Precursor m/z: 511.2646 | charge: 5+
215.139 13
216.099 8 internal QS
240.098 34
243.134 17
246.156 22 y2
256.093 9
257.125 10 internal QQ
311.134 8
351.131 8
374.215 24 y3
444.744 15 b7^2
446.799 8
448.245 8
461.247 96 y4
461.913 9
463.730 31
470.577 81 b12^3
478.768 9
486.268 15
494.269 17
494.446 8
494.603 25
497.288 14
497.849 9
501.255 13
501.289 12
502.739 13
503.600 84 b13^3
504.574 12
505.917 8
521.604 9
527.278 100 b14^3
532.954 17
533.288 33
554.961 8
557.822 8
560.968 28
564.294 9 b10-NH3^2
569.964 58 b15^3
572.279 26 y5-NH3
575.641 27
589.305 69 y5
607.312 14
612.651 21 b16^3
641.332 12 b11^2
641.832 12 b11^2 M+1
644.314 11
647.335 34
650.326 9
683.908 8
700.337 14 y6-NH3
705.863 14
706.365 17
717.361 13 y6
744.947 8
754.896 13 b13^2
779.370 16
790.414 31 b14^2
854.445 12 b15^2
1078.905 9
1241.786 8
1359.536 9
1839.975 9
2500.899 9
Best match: RLPQQHQGQAHQVAQQQQSQAR [near certain, 99%]
Elemental formula: C104H170N42O34 | Precursor mass error: +0.1 ppm | Share of listed intensity explained: 55% | Backbone bonds with an ion: 11 of 21 | Order taken from the database: R1-Q7, G8-H11, A21-R22

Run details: Organism of origin: Drosophila melanogaster. S2R+ cells depleted by dsRNA over 6 days, MG132 for 6 h before RIPA lysis; SILAC heavy/light lysates mixed 1:1, in-gel trypsin digestion, C18 StageTips; LC-MS/MS on Q Exactive Plus, MaxQuant quantification. Recorded for this sample: strain: S2R+; material: cells; genotype: control knockdown (lacZ dsRNA). The proteins underwent trypsin digestion. Tandem mass spectra were obtained on Q Exactive Plus by means of HCD fragmentation.